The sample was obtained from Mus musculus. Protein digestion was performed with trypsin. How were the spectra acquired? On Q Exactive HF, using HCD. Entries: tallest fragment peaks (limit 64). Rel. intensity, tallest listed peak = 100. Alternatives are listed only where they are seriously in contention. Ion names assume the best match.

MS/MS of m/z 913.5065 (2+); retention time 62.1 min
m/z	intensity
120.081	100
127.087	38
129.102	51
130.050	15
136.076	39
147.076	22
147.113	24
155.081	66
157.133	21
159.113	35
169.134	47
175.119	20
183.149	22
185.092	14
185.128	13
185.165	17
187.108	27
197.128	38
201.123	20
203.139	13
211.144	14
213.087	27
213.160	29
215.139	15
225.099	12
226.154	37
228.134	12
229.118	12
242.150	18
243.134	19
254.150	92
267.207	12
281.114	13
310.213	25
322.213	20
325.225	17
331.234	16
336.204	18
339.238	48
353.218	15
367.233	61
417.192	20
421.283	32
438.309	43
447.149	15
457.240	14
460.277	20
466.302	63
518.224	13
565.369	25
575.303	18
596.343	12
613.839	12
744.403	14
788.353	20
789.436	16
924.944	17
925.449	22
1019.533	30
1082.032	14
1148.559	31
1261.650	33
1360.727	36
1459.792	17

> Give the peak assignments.
- 147.11: y1
- 331.23: y3
- 460.28: y4
- 575.30: y5
- 789.44: y7
- 1019.53: y9
- 1148.56: y10
- 1261.65: y11
- 1360.73: y12
- 1459.79: y13
- 155.08: b2
- 254.15: b3
- 367.23: b4
- 466.30: b5
- 565.37: b6
- 129.10: y1-H2O
- 127.09: a2
- 226.15: a3
- 339.24: a4
- 438.31: a5
- 310.21: internal PVL

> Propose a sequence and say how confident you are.
  GPVLVVLETETLDEAIK (confidence 90%)

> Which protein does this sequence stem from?
Methylmalonate-semialdehyde/malonate-semialdehyde dehydrogenase [acylating], mitochondrial (Aldh6a1, Q9EQ20), residues 420 to 436.